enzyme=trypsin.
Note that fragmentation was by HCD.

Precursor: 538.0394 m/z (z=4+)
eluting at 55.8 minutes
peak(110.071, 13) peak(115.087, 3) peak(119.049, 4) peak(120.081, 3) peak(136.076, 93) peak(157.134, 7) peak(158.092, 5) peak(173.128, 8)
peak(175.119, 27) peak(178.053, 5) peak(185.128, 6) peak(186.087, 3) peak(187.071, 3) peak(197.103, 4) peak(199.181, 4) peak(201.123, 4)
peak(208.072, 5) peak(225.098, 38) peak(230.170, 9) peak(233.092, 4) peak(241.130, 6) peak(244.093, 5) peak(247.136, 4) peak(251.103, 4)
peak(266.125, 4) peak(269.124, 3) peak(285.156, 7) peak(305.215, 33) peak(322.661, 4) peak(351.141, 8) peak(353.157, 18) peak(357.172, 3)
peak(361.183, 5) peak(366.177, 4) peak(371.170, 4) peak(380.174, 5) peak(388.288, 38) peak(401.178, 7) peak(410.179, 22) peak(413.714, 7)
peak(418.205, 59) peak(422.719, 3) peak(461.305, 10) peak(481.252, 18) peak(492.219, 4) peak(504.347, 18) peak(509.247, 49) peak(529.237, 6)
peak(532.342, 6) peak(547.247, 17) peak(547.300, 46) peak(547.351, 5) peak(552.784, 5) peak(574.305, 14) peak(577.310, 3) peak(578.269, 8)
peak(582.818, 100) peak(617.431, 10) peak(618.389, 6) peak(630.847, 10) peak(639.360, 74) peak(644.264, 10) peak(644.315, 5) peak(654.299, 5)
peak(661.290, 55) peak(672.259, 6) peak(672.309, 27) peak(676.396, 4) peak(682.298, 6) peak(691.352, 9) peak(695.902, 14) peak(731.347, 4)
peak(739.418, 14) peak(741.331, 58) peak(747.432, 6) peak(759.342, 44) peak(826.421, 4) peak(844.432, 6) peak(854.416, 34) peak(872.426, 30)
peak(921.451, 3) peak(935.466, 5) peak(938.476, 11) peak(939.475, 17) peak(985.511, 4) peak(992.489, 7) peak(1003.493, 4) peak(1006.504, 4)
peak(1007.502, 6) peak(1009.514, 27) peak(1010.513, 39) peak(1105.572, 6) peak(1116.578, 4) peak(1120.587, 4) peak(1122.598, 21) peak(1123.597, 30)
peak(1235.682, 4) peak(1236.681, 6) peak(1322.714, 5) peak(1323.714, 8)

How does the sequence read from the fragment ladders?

The precursor ion (m/z 538.0394, charge 4+) has a neutral mass of 2148.128 Da.

y ladder from the C-terminus, baseline water + proton = 19.018:
y1 175.119: +156.101 = R
y? 361.183: +186.064 = possibly W, or A + D, or E + G (order not shown)
y? 418.205: +57.022 = G
y? 547.247: +129.042 = E
y? 661.290: +114.043 = N
What remains between the final y ion and the whole peptide (MH+)? 1487.85 = a gap, not read here

b ions in order from the N-terminus, measured from a proton (1.007):
b2 225.098: +224.091 = possibly H + S (order not shown)
b3 353.157: +128.059 = Q
b4 410.179: +57.022 = G
b5 509.247: +99.068 = V
b6 672.309: +163.062 = Y
b7 759.342: +87.033 = S
b8 872.426: +113.084 = L/I
b9 985.511: +113.085 = L/I

Between the cleavages of b 985.511 and y 661.290, by the precursor mass: 503.34 = possibly A + K(+304.21) (order not shown)

Result: {224.091}QGVYSLL{503.34}NEG{186.064}R, incomplete where a mass is shown. Read L as L or I.

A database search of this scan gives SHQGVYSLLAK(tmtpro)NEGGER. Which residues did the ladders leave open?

224.091: SH, 224.091 by calculation
503.34: AK(tmtpro), 503.339 by calculation
186.064: GE, 186.064 by calculation
Its calculated mass is 2148.125 Da, and the precursor gives 2148.128.

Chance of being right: 99%
Labelled peaks:
imm. H	110.071
imm. Y	136.076
internal LA-CO	157.134
y1-NH3	158.092
internal SL-CO	173.128
y1	175.119
internal LA	185.128
internal QG	186.087
internal EG	187.071
a2	197.103
internal SL	201.123
b2	225.098
internal YS-H2O	233.092
internal NE	244.093
internal YS	251.103
internal HQ	266.125
internal QGV	285.156
whole tag	305.215
b3	353.157
y3	361.183
b7-H2O²⁺	371.170
b7²⁺	380.174
y4-NH3	401.178
b4	410.179
y4	418.205
a5	481.252
b5-NH3	492.219
internal AK(tmtpro)	504.347
b5	509.247
y5-H2O	529.237
y5	547.247
y7²⁺	547.300
internal K(tmtpro)N	547.351
y8-NH3²⁺	574.305
y8²⁺	582.818
internal LAK(tmtpro)	617.431
internal AK(tmtpro)N	618.389
y9-NH3²⁺	630.847
y9²⁺	639.360
y6-NH3	644.264
a6	644.315
b6-H2O	654.299
y6	661.290
b6	672.309
internal K(tmtpro)NE	676.396
y10²⁺	695.902
a7	731.347
y11²⁺	739.418
b7-H2O	741.331
internal AK(tmtpro)NE	747.432
b7	759.342
a8	844.432
b8-H2O	854.416
b8	872.426
b9	985.511